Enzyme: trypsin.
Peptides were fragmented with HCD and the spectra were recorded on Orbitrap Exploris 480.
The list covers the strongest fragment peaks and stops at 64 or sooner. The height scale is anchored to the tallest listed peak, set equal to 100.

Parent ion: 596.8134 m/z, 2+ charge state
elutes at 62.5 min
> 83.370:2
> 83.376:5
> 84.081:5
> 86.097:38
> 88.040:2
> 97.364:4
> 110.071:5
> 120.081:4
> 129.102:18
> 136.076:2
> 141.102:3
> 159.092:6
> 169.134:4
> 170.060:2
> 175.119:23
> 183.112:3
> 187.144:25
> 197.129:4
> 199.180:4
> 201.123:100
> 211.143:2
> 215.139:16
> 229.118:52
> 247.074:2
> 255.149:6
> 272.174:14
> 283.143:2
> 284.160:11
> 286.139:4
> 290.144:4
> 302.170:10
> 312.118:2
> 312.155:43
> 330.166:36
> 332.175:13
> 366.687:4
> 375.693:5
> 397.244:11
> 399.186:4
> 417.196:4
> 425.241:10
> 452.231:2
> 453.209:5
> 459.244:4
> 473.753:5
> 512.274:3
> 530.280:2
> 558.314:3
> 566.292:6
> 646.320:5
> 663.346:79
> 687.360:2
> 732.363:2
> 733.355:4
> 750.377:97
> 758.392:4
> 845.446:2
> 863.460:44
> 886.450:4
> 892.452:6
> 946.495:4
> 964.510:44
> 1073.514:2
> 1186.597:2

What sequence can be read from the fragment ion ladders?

The precursor at m/z 596.8134 with charge 2+ has a neutral mass of 1191.612 Da.

y ions read from the C-terminal end; the starting point is water plus a proton (19.018):
y1 175.119: +156.101 = R
y2 290.144: +115.025 = D
y3 453.209: +163.065 = Y
y4 566.292: +113.083 = L/I
y5 663.346: +97.054 = P
y6 750.377: +87.031 = S
y7 863.460: +113.083 = L/I
y8 964.510: +101.050 = T
Remaining mass between the last y ion and MH+: 228.11 = a gap, perhaps D + L/I, or E + V, or M + P

From a start of one proton (1.007), the b ions read from the N-terminal end:
b2 229.118: +228.111 = a gap, perhaps D + L/I, or E + V, or M + P
b3 330.166: +101.048 = T
b5 530.280: +200.114 = a gap, perhaps L/I + S, or T + V

Sequence with mass gaps: [228.111 Da]TLSPLYDR. L stands for leucine or isoleucine, which have the same mass.

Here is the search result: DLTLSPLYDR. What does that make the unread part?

228.111 = DL (calculated 228.111)
Whole peptide: calculated 1191.614 Da, measured 1191.612.

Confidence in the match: 99%
Peak labels: y1 at 175.119, y2 at 290.144, y3 at 453.209, y4 at 566.292, y5 at 663.346, y5 2+ at 332.175, y6 at 750.377, y6 2+ at 375.693, y7 at 863.460, y8 at 964.510, b2 at 229.118, b3 at 330.166, b5 at 530.280, y5-NH3 at 646.320, y6-H2O at 732.363, y6-NH3 at 733.355, y6-H2O 2+ at 366.687, y7-H2O at 845.446, y8-H2O at 946.495, y8-H2O 2+ at 473.753, b3-H2O at 312.155, b4-H2O at 425.241, b5-H2O at 512.274, a1 at 88.040, a2 at 201.123, a3 at 302.170, int. LT-CO at 187.144, int. LT-H2O at 197.129, int. PL at 211.143, int. LT at 215.139, L/I immonium at 86.097, Y immonium at 136.076